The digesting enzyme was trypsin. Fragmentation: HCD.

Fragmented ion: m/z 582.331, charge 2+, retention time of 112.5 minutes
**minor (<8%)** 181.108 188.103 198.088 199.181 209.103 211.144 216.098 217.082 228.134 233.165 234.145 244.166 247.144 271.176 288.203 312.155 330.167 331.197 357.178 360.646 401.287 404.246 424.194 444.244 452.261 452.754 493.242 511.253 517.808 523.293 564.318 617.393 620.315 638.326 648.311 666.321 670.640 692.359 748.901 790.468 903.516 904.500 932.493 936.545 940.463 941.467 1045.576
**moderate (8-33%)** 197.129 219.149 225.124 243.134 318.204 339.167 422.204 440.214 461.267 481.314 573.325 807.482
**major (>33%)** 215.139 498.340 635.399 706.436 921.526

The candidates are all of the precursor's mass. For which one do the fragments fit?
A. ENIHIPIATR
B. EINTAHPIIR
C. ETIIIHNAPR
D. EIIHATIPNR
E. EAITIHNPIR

EINTAHPIIR (B).

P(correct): 0.99
Assigned peaks: 181.108 -> AH-CO internal, 188.103 -> NT-CO internal, 198.088 -> NT-H2O internal, 209.103 -> AH internal, 211.144 -> PI internal, 215.139 -> a2, 216.098 -> NT internal, 225.124 -> b2-H2O, 228.134 -> IN internal, 243.134 -> b2, 271.176 -> y2-NH3, 288.203 -> y2, 318.204 -> y5^2, 339.167 -> b3-H2O, 357.178 -> b3, 401.287 -> y3, 404.246 -> y7^2, 424.194 -> NTAH internal, 440.214 -> b4-H2O, 452.261 -> y8-H2O^2, 452.754 -> y8-NH3^2, 461.267 -> y8^2, 481.314 -> y4-NH3, 498.340 -> y4, 511.253 -> b5-H2O, 517.808 -> y9^2, 573.325 -> prec-H2O^2, 635.399 -> y5, 638.326 -> a6, 648.311 -> b6-H2O, 666.321 -> b6, 706.436 -> y6, 807.482 -> y7, 903.516 -> y8-H2O, 904.500 -> y8-NH3, 921.526 -> y8